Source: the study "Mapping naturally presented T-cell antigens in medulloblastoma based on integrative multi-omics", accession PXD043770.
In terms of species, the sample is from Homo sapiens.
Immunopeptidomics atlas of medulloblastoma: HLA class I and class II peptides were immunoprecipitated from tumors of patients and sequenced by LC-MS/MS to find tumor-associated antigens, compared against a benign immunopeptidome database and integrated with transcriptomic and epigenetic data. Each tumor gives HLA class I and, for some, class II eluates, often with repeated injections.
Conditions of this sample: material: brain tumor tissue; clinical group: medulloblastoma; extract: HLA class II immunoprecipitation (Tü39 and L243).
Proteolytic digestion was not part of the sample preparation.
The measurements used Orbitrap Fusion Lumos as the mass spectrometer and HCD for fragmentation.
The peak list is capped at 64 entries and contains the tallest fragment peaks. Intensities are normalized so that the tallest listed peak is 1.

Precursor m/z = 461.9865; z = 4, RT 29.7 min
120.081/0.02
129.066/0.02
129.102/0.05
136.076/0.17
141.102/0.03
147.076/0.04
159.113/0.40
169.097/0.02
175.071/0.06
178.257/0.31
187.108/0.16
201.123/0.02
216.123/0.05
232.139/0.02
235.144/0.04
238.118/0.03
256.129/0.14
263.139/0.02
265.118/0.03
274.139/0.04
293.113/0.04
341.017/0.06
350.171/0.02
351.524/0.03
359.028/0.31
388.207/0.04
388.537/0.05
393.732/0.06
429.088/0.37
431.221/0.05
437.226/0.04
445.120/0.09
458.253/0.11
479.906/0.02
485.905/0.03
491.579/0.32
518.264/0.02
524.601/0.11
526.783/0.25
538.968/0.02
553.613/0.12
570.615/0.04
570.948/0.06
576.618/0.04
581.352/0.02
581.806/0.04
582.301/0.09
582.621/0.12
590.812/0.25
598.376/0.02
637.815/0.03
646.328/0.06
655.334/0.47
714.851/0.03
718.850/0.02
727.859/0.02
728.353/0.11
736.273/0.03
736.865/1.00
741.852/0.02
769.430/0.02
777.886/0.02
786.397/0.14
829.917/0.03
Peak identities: y2 = 232.14, y5 = 598.38, y7++ = 393.73, y8++ = 458.25, y9++ = 526.78, y9+++ = 351.52, y10++ = 590.81, y11++ = 655.33, y11+++ = 437.23, y12++ = 736.87, y12+++ = 491.58, y13++ = 786.40, y13+++ = 524.60, y14++ = 829.92, y14+++ = 553.61, y15+++ = 582.62, b2 = 187.11, b3 = 274.14, y5-NH3 = 581.35, y7-NH3 = 769.43, y10-H2O++ = 581.81, y10-NH3++ = 582.30, y11-H2O++ = 646.33, y12-H2O++ = 727.86, y12-NH3++ = 728.35, y13-NH3++ = 777.89, b2-H2O = 169.10, b3-H2O = 256.13, b5-H2O = 518.26, a2 = 159.11, SS-CO internal = 147.08, SS internal = 175.07, VY-CO internal = 235.14, VY internal = 263.14, YE-CO internal = 265.12, YE internal = 293.11, SVY internal = 350.17, immonium Y = 136.08
Likeliest peptide: VSSVYEQHESTPLRGR
Certainty: 99%
Mods: none | Theoretical neutral mass: 1843.9177 Da | Precursor error: -0.4 ppm | Explained intensity: 72% | Backbone bonds with an ion: 11 of 15 | Protein match: Fibronectin (FN1, P02751) | Taxon: Homo sapiens | Stretches of unproven order: S10-T11, P12-R14, G15-R16